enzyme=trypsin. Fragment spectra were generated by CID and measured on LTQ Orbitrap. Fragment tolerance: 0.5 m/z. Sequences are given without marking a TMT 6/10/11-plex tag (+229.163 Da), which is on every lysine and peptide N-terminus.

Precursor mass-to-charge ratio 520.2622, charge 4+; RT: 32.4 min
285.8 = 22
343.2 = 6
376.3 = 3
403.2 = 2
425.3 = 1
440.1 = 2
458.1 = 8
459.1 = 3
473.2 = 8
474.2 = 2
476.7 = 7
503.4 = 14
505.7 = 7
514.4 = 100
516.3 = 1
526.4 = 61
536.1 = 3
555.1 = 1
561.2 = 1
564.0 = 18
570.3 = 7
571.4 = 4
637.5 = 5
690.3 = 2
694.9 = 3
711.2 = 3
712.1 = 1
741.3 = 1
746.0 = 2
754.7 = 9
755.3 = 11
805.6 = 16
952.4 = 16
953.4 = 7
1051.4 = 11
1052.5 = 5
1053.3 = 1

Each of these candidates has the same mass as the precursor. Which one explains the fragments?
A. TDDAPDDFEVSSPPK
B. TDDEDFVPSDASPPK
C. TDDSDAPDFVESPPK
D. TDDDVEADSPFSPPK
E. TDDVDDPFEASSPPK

B: TDDEDFVPSDASPPK. Matched fragment ions of the b and y series: 5 for A, 13 for B, 5 for C, 6 for D and 5 for E.

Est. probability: 0.99
Annotated peaks:
285.8: y3++
376.3: y1
473.2: y2
474.2: y2 M+1
476.7: b6++
514.4: y8++
526.4: b7++
561.2: b3
564.0: y9++
570.3: y3
637.5: y10++
690.3: b4
694.9: y11++
711.2: b11++
746.0: b12-H2O++
755.3: b12++
952.4: b6
953.4: b6 M+1
1051.4: b7
1052.5: b7 M+1